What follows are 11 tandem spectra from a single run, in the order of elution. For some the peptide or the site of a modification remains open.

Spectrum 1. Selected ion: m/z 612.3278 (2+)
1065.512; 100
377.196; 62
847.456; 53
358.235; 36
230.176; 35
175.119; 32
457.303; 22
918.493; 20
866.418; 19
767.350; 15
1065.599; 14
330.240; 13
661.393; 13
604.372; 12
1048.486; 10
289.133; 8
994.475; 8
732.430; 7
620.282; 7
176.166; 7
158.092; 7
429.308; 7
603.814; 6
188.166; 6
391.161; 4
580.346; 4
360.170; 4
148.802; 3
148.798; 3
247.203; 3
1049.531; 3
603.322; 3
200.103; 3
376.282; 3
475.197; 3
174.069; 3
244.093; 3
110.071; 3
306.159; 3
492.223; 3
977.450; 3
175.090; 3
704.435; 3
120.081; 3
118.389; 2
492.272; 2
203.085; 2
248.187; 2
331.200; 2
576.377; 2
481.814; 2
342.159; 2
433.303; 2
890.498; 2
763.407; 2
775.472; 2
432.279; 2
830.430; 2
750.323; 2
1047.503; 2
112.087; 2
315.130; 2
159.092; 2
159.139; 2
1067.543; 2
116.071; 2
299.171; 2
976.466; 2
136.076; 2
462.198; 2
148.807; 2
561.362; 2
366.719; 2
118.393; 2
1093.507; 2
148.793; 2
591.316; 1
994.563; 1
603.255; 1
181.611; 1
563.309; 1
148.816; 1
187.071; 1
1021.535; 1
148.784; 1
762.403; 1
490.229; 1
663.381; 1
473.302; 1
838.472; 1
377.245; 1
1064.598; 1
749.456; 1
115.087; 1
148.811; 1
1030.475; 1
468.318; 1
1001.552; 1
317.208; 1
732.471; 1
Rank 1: (+229.16)-QVFGADAMR (0.99)
Modifications: a TMT 6/10/11-plex tag on the N-terminus; Elemental formula: C50[13C]4H87N14[15N]O15S; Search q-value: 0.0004
Fragment assignments: 112.087 immonium R-NH3, 120.081 immonium F, 158.092 y1-NH3, 175.090 int AM-CO, 175.119 y1, 187.071 int AD, 203.085 int AM, 244.093 int GAD, 289.133 y2-NH3, 306.159 y2, 315.130 int GADA, 330.240 a1, 358.235 b1, 360.170 y3-NH3, 377.196 y3, 391.161 int FGAD, 429.308 a2, 457.303 b2, 475.197 y4-NH3, 492.223 y4, 576.377 a3, 603.255 y6-NH3, 603.322 p-H2O++, 603.814 p-NH3++, 604.372 b3, 620.282 y6, 661.393 b4, 704.435 a5, 732.430 b5, 750.323 y7-NH3, 767.350 y7, 830.430 b6-NH3, 847.456 b6, 866.418 y8, 890.498 a7, 918.493 b7, 1021.535 a8, 1049.531 b8

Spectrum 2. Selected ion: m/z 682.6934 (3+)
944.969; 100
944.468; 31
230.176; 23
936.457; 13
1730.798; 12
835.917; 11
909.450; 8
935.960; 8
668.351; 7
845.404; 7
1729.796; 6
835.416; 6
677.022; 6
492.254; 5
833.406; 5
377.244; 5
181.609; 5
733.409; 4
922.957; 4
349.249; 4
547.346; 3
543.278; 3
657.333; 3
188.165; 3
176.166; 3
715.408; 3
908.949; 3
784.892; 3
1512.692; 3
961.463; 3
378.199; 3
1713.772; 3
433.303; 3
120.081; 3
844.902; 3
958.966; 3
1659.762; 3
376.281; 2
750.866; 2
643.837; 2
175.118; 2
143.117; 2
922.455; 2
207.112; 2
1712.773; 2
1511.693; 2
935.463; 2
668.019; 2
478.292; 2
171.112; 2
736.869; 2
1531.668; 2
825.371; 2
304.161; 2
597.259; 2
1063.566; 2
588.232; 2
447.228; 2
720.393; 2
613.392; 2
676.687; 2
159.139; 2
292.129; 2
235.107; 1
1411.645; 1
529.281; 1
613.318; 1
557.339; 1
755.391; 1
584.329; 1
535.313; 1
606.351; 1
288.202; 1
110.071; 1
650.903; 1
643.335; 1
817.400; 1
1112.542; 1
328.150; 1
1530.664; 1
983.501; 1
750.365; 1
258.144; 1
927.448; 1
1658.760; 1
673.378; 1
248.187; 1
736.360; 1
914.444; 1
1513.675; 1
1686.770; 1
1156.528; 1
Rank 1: (+229.16)-FTGANTLEVEGENGK(+229.16) and a sodium ion in place of a proton (+21.982 Da), position not fixed by the fragments (0.40)
Fragment assignments: 120.081 immonium F, 349.249 a1, 376.281 y1, 377.244 b1, 378.199 y5++, 433.303 y2, 478.292 b2, 492.254 y7++, 535.313 b3, 547.346 y3, 606.351 b4, 613.318 y9++, 676.687 p-H2O+++, 677.022 p-NH3+++, 720.393 b5, 755.391 y5, 784.892 y13++, 835.416 y14++, 835.917 y14++ isotope, 983.501 y7, 1063.566 b8, 1112.542 y8

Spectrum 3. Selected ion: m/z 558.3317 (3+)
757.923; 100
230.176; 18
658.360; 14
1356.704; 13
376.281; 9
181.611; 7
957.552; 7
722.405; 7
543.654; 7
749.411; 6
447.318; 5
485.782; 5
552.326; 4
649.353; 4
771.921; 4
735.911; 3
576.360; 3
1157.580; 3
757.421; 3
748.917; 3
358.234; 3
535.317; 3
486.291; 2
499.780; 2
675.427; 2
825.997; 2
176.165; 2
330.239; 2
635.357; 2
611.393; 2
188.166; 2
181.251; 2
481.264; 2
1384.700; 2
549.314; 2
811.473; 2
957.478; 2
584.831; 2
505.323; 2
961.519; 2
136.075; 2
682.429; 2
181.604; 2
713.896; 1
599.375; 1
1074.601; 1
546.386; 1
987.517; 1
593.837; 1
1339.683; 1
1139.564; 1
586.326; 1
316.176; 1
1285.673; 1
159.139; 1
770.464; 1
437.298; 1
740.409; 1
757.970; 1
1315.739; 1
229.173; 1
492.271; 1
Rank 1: unassigned

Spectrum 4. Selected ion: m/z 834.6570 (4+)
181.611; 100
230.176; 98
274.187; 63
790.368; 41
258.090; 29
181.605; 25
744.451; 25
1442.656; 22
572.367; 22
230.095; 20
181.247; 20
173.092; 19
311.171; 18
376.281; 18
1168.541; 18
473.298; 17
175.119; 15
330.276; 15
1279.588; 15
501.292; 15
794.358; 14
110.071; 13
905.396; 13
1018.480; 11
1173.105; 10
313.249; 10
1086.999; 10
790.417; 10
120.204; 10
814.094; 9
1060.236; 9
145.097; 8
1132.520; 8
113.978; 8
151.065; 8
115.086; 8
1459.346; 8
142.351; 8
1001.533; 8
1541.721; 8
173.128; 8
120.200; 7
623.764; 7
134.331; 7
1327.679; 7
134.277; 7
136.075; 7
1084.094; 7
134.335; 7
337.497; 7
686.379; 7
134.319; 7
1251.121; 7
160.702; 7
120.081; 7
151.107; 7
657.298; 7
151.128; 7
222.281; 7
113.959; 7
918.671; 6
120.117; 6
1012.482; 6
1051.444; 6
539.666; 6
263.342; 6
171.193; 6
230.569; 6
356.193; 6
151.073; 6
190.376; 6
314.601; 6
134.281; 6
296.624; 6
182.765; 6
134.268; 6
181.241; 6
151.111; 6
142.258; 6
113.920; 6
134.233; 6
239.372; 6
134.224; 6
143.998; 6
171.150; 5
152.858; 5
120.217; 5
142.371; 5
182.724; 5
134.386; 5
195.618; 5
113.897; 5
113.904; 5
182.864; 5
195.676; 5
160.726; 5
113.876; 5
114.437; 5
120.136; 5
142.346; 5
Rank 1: ATVDK(+229.16)PC(+57.02)PVNMTNHVYFNLDGEQSDVR (0.90)
Modifications: a TMT 6/10/11-plex tag on K5 and carbamidomethylation on C7; Elemental formula: C140[13C]4H224N39[15N]O47S2; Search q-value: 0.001
Fragment assignments: 110.071 immonium H, 120.081 immonium F, 136.075 immonium Y, 145.097 a2, 173.092 b2, 175.119 y1, 274.187 y2, 311.171 int PVN, 657.298 int PVNMTN, 744.451 b5, 790.368 y7, 905.396 y8, 1001.533 b7, 1018.480 y9, 1132.520 y10, 1279.588 y11, 1442.656 y12, 1541.721 y13

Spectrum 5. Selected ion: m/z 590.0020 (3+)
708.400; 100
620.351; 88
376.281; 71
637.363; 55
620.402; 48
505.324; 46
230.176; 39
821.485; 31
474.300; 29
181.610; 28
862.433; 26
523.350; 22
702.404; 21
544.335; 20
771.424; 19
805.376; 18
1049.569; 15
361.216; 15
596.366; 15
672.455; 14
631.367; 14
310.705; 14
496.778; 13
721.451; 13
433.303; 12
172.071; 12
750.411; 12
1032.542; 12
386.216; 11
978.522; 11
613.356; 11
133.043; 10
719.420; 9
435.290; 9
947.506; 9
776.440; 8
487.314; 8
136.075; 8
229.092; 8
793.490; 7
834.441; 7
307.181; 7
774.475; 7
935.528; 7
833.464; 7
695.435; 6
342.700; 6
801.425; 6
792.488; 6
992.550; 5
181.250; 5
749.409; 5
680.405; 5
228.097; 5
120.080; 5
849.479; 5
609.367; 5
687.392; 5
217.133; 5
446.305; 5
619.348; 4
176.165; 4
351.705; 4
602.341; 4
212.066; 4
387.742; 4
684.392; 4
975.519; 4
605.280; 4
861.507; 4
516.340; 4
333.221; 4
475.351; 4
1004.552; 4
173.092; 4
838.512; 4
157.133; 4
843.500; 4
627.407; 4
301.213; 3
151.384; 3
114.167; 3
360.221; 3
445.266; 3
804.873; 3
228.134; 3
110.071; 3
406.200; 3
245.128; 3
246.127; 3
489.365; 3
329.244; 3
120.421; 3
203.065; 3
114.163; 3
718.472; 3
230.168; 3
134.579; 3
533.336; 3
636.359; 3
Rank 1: (+229.16)-MLYAINGGVDEK(+229.16) (0.99)
Modifications: a TMT 6/10/11-plex tag on the N-terminus and a TMT 6/10/11-plex tag on K12; Elemental formula: C73[13C]8H132N16[15N]2O23S; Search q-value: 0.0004
Fragment assignments: 136.075 immonium Y, 172.071 int NG, 333.221 a1, 351.705 y4-NH3++, 361.216 b1, 376.281 y1, 446.305 a2, 474.300 b2, 487.314 y2-H2O, 505.324 y2, 602.341 y3-H2O, 609.367 a3, 619.348 b3-H2O, 620.351 y3, 637.363 b3, 680.405 a4, 708.400 b4, 719.420 y4, 776.440 y5, 793.490 a5, 821.485 b5, 833.464 y6, 935.528 b6, 947.506 y7, 975.519 b7-NH3, 992.550 b7, 1032.542 b8-NH3, 1049.569 b8

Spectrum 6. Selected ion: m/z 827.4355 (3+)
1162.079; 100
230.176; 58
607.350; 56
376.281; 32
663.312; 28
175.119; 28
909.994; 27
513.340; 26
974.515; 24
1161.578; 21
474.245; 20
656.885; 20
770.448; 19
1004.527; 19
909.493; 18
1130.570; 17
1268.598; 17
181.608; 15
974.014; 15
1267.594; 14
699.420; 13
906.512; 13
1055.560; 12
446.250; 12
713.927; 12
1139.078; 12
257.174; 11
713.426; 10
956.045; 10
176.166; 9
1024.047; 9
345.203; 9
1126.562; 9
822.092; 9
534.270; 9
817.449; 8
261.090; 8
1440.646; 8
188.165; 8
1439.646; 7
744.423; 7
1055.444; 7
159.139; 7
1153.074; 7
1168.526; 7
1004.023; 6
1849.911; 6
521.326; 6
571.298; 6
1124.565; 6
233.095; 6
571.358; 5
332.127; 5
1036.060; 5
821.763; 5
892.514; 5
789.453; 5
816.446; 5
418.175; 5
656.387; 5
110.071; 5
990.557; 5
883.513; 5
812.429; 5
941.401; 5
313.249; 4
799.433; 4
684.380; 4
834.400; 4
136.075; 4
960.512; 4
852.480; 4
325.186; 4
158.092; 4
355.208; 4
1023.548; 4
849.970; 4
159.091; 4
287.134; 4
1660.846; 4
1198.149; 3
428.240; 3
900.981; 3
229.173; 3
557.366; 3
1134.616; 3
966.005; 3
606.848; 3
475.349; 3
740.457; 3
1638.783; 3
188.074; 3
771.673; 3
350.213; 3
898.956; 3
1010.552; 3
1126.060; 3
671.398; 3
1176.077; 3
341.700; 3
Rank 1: (+229.16)-S(+27.99)EPIK(+229.16)GDVLNYDEVMER (0.90)
Modifications: a TMT 6/10/11-plex tag on the N-terminus, formylation on S1 and a TMT 6/10/11-plex tag on K5; Elemental formula: C102[13C]8H176N24[15N]2O36S; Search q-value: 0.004
Fragment assignments: 136.075 immonium Y, 158.092 y1-NH3, 175.119 y1, 287.134 y2-NH3, 345.203 b1, 418.175 y3-NH3, 446.250 a2, 474.245 b2, 521.326 b5++, 534.270 y4, 571.298 b3, 607.350 b7++, 656.387 a4, 656.885 b8++, 663.312 y5, 684.380 b4, 713.426 b9++, 713.927 b9++ isotope, 740.457 int PIK(+229.16)GD, 770.448 b10++, 821.763 p-NH3+++, 822.092 p-NH3+++ isotope, 898.956 y13++, 900.981 b12-NH3++, 909.493 b12++, 909.994 b12++ isotope, 941.401 y7, 974.014 b13++, 974.515 b13++ isotope, 1004.023 y15++, 1023.548 b14++, 1024.047 b14++ isotope, 1055.444 y8, 1168.526 y9, 1267.594 y10, 1268.598 y10 isotope, 1439.646 y12, 1440.646 y12 isotope

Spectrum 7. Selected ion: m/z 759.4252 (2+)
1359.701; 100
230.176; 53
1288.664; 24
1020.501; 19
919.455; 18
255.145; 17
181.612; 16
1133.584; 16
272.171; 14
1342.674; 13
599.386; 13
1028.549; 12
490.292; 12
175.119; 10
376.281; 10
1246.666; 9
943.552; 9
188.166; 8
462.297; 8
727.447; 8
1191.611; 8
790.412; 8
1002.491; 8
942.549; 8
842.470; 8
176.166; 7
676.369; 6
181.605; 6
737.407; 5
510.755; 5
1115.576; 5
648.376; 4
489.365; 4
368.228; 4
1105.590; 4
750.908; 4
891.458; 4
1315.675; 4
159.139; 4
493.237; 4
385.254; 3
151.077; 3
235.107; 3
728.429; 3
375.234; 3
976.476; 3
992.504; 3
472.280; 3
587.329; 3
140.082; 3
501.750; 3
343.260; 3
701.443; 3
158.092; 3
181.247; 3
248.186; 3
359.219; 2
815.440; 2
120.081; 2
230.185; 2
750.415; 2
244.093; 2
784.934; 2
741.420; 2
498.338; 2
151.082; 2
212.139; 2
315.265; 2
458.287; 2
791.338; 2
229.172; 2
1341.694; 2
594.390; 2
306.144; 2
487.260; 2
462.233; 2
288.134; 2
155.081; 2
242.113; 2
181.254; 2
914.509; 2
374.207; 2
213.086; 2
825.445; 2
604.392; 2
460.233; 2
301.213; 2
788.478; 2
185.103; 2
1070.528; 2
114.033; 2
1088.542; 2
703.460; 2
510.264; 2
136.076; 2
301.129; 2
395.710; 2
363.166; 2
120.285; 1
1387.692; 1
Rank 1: (+229.16)-PYWNETILPR (0.99)
Modifications: a TMT 6/10/11-plex tag on the N-terminus; Elemental formula: C69[13C]4H109N16[15N]O18; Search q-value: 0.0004
Fragment assignments: 136.076 immonium Y, 158.092 y1-NH3, 175.119 y1, 255.145 y2-NH3, 272.171 y2, 368.228 y3-NH3, 385.254 y3, 462.297 a2, 472.280 b2-H2O, 490.292 b2, 498.338 y4, 599.386 y5, 648.376 a3, 676.369 b3, 728.429 y6, 750.415 p-H2O++, 750.908 p-NH3++, 790.412 b4, 825.445 y7-NH3, 842.470 y7, 891.458 a5, 919.455 b5, 992.504 a6, 1002.491 b6-H2O, 1020.501 b6, 1028.549 y8, 1105.590 a7, 1115.576 b7-H2O, 1133.584 b7, 1191.611 y9, 1246.666 b8

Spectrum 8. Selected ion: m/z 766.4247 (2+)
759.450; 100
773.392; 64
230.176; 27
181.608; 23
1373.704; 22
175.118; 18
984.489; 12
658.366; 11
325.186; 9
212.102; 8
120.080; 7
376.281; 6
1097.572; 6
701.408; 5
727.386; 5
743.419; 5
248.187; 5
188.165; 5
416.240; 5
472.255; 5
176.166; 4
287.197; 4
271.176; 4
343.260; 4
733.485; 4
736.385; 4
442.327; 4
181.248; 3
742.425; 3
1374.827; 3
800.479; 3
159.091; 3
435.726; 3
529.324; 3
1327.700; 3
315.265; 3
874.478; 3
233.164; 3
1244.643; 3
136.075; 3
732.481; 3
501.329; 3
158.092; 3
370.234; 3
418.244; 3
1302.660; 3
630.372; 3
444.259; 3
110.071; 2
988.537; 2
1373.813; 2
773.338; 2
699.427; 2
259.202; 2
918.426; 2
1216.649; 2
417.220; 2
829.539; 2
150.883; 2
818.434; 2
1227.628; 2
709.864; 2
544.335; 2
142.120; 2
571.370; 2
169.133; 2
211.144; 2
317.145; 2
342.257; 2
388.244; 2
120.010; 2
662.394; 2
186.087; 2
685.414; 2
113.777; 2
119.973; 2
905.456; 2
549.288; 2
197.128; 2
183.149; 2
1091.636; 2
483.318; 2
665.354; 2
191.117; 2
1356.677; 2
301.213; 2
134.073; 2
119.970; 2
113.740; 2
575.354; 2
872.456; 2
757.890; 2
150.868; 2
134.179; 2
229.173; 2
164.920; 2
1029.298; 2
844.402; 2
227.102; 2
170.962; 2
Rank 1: (+229.16)-GT(+27.99)LEDPNLFIR (0.80)
Fragment assignments: 120.080 immonium F, 158.092 y1-NH3, 175.118 y1, 212.102 int PN, 259.202 a1, 271.176 y2-NH3, 287.197 b1, 325.186 int PNL, 388.244 a2, 416.240 b2, 418.244 y3-NH3, 472.255 int PNLF, 501.329 a3, 529.324 b3, 630.372 a4, 658.366 b4, 662.394 y5, 742.425 y6-NH3, 759.450 y6, 773.392 b5, 874.478 y7, 984.489 b7, 1097.572 b8, 1216.649 a9, 1227.628 b9-NH3, 1244.643 b9

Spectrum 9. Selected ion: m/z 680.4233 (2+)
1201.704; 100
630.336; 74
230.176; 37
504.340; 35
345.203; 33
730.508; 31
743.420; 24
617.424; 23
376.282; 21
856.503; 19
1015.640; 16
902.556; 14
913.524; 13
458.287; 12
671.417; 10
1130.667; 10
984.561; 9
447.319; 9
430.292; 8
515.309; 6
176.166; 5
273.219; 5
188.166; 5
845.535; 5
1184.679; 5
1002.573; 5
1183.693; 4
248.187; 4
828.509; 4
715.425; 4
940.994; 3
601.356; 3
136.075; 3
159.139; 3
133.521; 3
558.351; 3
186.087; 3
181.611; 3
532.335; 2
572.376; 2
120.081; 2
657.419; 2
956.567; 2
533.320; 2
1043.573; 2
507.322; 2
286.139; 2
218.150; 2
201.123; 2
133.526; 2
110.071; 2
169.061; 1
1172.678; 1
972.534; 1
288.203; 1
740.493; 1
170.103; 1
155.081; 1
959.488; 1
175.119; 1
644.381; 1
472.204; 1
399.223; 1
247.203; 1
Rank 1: (+229.16)-DLGDILGAK(+229.16) (0.99)
Modifications: a TMT 6/10/11-plex tag on the N-terminus and a TMT 6/10/11-plex tag on K9; Elemental formula: C55[13C]8H108N12[15N]2O18; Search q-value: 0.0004
Fragment assignments: 345.203 b1, 376.282 y1, 430.292 a2, 447.319 y2, 458.287 b2, 504.340 y3, 515.309 b3, 617.424 y4, 630.336 b4, 671.417 p-H2O++, 715.425 a5, 730.508 y5, 743.420 b5, 828.509 y6-NH3, 845.535 y6, 856.503 b6, 902.556 y7, 913.524 b7, 956.567 a8, 984.561 b8, 1015.640 y8

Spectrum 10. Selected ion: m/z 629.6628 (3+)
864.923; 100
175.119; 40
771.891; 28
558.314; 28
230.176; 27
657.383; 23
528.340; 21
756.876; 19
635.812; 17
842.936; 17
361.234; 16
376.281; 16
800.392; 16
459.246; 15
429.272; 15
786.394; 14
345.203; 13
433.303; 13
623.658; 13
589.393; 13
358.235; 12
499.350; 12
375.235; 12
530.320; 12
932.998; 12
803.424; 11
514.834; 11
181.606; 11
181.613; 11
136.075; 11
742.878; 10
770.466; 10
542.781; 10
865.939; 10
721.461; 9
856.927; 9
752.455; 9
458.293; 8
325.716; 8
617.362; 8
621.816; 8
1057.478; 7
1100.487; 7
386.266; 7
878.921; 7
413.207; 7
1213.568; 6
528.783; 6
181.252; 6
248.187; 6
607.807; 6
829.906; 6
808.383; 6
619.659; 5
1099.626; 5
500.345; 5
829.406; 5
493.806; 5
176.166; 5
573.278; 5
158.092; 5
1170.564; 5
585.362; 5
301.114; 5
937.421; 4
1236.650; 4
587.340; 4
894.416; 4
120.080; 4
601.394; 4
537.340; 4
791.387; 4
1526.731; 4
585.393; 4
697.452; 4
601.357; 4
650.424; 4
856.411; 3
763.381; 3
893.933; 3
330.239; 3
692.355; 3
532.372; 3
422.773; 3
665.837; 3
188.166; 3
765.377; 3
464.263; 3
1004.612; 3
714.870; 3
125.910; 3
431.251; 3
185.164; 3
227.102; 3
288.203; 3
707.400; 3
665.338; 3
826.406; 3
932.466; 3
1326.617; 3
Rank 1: (+229.16)-DNVVIYEGELESLR and a sodium ion in place of a proton (+21.982 Da), position not fixed by the fragments (0.90)
Fragment assignments: 136.075 immonium Y, 158.092 y1-NH3, 175.119 y1, 288.203 y2, 345.203 b1, 375.235 y3, 431.251 a2, 459.246 b2, 530.320 a3, 558.314 b3, 617.362 y5, 623.658 p-H2O+++, 657.383 b4, 665.338 y11++, 665.837 y11++ isotope, 714.870 y12++, 752.455 b5-H2O, 763.381 y13-NH3++, 770.466 b5, 771.891 y13++, 786.394 y7-NH3, 803.424 y7, 937.421 y8-NH3, 1100.487 y9-NH3, 1213.568 y10-NH3

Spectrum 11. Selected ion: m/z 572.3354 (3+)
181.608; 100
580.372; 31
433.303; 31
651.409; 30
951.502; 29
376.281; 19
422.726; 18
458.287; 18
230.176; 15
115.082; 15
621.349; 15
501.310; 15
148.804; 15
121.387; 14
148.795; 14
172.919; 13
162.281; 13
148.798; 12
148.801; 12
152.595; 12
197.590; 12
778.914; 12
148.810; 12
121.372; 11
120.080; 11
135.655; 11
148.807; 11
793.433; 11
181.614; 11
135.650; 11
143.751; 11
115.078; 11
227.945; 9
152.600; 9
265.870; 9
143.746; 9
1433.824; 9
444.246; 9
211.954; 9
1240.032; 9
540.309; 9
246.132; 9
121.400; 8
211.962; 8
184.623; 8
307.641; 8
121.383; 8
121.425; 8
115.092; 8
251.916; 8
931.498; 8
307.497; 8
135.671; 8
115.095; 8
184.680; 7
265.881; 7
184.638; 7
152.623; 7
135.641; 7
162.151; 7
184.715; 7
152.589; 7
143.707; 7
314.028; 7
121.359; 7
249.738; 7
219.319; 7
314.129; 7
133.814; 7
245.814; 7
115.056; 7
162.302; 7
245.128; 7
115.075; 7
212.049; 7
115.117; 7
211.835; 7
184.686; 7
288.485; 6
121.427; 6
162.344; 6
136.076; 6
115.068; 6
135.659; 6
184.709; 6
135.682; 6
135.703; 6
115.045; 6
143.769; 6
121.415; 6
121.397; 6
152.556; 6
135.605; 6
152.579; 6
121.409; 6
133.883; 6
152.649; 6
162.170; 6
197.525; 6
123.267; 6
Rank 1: (+229.16)-LDYATSAIAFGK(+229.16) (0.99)
Modifications: a TMT 6/10/11-plex tag on the N-terminus and a TMT 6/10/11-plex tag on K12; Elemental formula: C74[13C]8H129N15[15N]2O22; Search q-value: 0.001
Fragment assignments: 120.080 immonium F, 136.076 immonium Y, 376.281 y1, 433.303 y2, 458.287 b2, 580.372 y3, 621.349 b3, 651.409 y4, 793.433 b5, 951.502 b7

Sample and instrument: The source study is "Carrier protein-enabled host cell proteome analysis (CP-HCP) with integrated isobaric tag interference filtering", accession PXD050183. In terms of species, the sample is from Escherichia coli. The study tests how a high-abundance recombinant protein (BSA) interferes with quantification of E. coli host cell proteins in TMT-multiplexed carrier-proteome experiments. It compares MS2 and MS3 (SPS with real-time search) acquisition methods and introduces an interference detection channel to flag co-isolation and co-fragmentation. Conditions of this sample: strain: DH5-alpha; material: cell lysate digest; medium: LB broth. Cleavage enzyme: trypsin. Precursors were fragmented using HCD; instrument: Orbitrap Fusion.